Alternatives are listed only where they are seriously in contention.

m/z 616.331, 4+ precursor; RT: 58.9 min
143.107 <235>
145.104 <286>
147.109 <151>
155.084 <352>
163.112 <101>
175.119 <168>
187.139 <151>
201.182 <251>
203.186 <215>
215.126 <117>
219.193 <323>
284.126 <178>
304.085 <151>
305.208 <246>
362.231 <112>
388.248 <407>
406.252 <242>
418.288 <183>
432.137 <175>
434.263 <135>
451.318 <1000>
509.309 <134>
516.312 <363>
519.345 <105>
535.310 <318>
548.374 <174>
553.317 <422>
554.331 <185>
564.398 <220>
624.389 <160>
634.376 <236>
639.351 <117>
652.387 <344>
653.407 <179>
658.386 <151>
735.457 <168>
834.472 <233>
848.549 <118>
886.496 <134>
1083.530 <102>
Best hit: [+304.2054]-TFVPGC[+45.9877]QPGEFTLGNIK[+304.2054]
Confidence: probable, 90%
Modified residues: an iTRAQ 8-plex tag on the N-terminus, methylthio (MMTS) blocking on C6 and an iTRAQ 8-plex tag on K17; Elemental formula: C97[13C]14H176N26[15N]2O30S2; Calculated monoisotopic mass: 2461.2959 Da; Intensity explained: 41%; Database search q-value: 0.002; Protein match: Neutrophil gelatinase-associated lipocalin (LCN2, P80188); Location: 102-118; Observed mass: 2461.295 Da
Fragment ions:
451.318 → y(1)+
553.317 → b(2)+
652.387 → b(3)+
535.310 → b(2)-H2O+
305.208 → whole tag
406.252 → b(1)+
634.376 → b(3)-H2O+
564.398 → y(2)+
432.137 → internal PGC[+45.9877]Q
735.457 → y(4)+
624.389 → a(3)+
848.549 → y(5)+
1083.530 → b(7)+

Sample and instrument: The sample analysed here came from Homo sapiens. Conditions of this sample: strain: Calu-3; material: cells. Protease for the digest: trypsin. Instrument of acquisition: TripleTOF 5600.